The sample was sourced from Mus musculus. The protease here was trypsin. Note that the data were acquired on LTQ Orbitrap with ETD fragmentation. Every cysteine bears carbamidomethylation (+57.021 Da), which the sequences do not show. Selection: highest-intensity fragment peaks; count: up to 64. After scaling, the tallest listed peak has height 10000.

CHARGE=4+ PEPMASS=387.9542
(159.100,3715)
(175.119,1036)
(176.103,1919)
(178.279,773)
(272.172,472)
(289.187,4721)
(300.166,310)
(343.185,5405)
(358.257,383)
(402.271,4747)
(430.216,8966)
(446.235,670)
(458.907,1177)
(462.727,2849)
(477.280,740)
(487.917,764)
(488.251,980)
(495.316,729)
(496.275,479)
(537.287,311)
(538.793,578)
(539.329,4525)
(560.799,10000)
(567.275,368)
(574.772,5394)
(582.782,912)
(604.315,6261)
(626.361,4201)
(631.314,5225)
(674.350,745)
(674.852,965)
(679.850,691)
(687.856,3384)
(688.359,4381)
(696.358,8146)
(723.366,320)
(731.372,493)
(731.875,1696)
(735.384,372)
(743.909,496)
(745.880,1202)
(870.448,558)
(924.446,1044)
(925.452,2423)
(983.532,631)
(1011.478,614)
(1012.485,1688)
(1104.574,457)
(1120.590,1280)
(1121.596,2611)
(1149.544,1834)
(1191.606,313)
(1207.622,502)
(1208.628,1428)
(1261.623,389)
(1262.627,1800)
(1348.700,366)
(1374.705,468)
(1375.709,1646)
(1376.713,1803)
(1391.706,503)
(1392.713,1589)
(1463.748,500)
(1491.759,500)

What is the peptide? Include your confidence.
  ASLLHSM(+15.99)PLHSSPR | firm

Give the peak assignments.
{"560.799": "c10(2+)", "430.216": "z4", "696.358": "c13(2+)", "604.315": "c11(2+)", "343.185": "z3", "574.772": "z10(2+)", "631.314": "z11(2+)", "402.271": "c4", "289.187": "c3", "539.329": "c5", "688.359": "z12(2+) 13C", "626.361": "c6", "159.100": "z1", "687.856": "z12(2+)", "462.727": "z8(2+)", "925.452": "z8+1", "176.103": "c2", "1149.544": "z10+1", "1376.713": "z12+1 13C", "1262.627": "z11+1", "1012.485": "z9+1", "1375.709": "z12+1", "1120.590": "c10", "458.907": "z12(3+)", "924.446": "z8", "175.119": "y1", "488.251": "z13(3+) 13C", "487.917": "z13(3+)", "446.235": "y4", "983.532": "c9", "1011.478": "z9", "870.448": "c8", "1391.706": "c13", "1207.622": "c11", "731.372": "z13(2+)", "272.172": "y2", "1374.705": "z12", "1261.623": "z11", "567.275": "z5"}

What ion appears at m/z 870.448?
m/z 870.448: c8, the first 8 residues (ASLLHSMP), charge 1+.

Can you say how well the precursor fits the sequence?
The error is -0.1 ppm relative to the theoretical m/z of 387.9542.